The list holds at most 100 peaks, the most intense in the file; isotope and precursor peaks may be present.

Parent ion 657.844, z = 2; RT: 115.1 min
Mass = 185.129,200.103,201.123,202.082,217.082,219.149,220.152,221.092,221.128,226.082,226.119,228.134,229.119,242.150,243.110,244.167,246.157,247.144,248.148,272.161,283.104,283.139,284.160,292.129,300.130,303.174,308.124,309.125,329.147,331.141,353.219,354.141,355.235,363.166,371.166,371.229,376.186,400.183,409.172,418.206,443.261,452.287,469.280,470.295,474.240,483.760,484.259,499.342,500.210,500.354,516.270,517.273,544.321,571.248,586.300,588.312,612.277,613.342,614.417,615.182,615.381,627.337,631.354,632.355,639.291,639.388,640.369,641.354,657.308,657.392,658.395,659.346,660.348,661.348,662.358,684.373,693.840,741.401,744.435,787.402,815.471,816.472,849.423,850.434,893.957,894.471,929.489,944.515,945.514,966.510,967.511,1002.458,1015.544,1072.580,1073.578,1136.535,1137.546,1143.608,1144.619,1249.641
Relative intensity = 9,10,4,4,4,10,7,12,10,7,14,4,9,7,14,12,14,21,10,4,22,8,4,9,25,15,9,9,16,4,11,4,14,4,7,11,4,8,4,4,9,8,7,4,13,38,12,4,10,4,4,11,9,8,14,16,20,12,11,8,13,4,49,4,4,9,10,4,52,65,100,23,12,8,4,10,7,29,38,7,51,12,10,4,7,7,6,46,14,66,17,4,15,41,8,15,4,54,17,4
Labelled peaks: y2 +AR = 246.157; y5 +QAV = 544.321; y6 +S = 631.354; y7 +L = 744.435; y8 +A = 815.471; y9 +E = 944.515; y10 +A = 1015.544; y11 +G = 1072.580; y12 +A = 1143.608; b2 +[+43.0058]-QA = 243.110; b3 +G = 300.130; b4 +A = 371.166; b5 +E = 500.210; b6 +A = 571.248; y6-H2O = 613.342; b2-NH3 = 226.082; b3-NH3 = 283.104; b4-NH3 = 354.141; AGA internal = 200.103; AVA internal = 242.150; ALS internal = 272.161; AGAE internal = 329.147; y6 isotope = 632.355; y8 isotope = 816.472; y9 isotope = 945.514; y11 isotope = 1073.578; y12 isotope = 1144.619
Ranked matches:
1) [+43.0058]-QAGAEALSQAVAR (confidence 99%)
Modifications: carbamylation on the N-terminus
Elemental formula: C53H91N19O20
Neutral mass: 1313.673 Da
Residues the ladder does not order: Q9-V11, A12-R13

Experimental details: Sample species: Homo sapiens. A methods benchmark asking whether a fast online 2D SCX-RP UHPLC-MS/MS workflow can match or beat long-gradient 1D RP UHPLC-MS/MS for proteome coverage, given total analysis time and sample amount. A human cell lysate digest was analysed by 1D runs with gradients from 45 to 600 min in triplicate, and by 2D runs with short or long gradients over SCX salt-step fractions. Experimental condition: run type: fraction series; material: cell lysate tryptic digest; method: 2D SCX-RP UHPLC-MS/MS, long gradients; fraction: SCX flow-through. Peptides were produced with trypsin as the protease. The fragmentation method was HCD.